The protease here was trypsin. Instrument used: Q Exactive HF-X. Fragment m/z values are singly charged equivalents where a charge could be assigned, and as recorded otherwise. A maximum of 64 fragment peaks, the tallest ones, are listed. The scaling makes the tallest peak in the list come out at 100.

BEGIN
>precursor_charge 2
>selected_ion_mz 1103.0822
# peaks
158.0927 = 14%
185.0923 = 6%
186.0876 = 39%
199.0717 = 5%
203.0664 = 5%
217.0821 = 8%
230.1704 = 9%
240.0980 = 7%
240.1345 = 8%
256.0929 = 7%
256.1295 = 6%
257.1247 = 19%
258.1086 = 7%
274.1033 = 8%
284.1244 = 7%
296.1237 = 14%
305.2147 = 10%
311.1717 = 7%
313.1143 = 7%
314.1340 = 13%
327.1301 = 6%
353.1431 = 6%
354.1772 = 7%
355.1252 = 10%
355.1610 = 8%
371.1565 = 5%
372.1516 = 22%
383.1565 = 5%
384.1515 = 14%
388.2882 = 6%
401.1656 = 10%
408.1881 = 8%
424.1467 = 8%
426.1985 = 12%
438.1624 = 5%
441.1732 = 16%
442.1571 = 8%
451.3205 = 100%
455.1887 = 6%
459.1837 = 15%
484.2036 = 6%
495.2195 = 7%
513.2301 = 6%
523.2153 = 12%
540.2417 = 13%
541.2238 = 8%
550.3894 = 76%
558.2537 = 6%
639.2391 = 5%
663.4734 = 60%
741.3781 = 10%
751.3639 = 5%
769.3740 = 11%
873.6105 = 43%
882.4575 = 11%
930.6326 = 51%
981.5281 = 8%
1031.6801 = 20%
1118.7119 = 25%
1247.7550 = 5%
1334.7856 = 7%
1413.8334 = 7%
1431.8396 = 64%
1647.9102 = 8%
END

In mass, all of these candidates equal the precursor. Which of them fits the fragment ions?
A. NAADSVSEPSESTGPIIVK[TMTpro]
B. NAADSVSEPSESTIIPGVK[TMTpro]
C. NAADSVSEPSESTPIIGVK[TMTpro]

Answer A: NAADSVSEPSESTGPIIVK[TMTpro].

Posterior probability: 99%
Assigned peaks:
451.32 → y1
550.39 → y2
663.47 → y3
873.61 → y5
930.63 → y6
1031.68 → y7
1118.71 → y8
1247.76 → y9
1334.79 → y10
1431.84 → y11
1647.91 → y13
186.09 → b2
257.12 → b3
372.15 → b4
459.18 → b5
558.25 → b6
1413.83 → y11-H2O
240.10 → b3-NH3
355.13 → b4-NH3
441.17 → b5-H2O
442.16 → b5-NH3
540.24 → b6-H2O
541.22 → b6-NH3
158.09 → a2
185.09 → int PS
199.07 → int SE-H2O
203.07 → int DS
217.08 → int SE
256.09 → int ADS-H2O
256.13 → int TGP
258.11 → int AAD
274.10 → int ADS
296.12 → int SEP-H2O
314.13 → int SEP
401.17 → int SEPS
305.21 → whole tag